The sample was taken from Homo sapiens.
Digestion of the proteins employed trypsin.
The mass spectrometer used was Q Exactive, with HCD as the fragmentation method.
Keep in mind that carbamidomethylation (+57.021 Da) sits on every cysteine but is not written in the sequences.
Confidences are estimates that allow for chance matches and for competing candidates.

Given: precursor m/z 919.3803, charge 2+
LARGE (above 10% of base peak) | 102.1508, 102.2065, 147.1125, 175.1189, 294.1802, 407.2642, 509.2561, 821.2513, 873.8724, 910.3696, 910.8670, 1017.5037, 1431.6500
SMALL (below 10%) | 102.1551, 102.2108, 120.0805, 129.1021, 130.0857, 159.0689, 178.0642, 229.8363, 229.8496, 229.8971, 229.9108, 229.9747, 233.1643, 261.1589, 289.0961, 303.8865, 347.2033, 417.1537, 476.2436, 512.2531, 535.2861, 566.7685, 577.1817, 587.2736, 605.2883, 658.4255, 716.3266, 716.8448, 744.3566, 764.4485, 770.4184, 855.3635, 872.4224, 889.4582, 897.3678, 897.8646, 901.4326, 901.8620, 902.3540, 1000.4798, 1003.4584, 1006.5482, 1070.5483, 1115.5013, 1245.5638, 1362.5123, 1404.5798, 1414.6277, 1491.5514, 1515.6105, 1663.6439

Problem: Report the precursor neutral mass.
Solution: 1836.746 Da. Working: subtract the proton mass 1.00728 from the m/z, then multiply by 2.

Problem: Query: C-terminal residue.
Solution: Arginine, symbol R.

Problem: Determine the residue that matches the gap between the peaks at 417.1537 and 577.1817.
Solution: Here the gap is 160.0280, a match for cysteine (C) with carbamidomethylation with its residue mass of 160.0306.

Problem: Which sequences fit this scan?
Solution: CQQCEDQQREEATR, 0.99

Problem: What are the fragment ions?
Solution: 910.87 parent-NH3(2+) | 509.26 y8(2+) | 1017.50 y8 | 910.37 parent-H2O(2+) | 175.12 y1 | 821.25 b6 | 289.10 b2 | 476.24 y4 | 347.20 y3 | 417.15 b3 | 1491.55 b11 | 1362.51 b10 | 566.77 y9(2+) | 1404.58 y11-NH3 | 1115.50 y9-NH3 | 1663.64 b13 | 1000.48 y8-NH3 | 577.18 b4 | 605.29 y5 | 587.27 y5-H2O | 744.36 y6-NH3 | 872.42 y7-NH3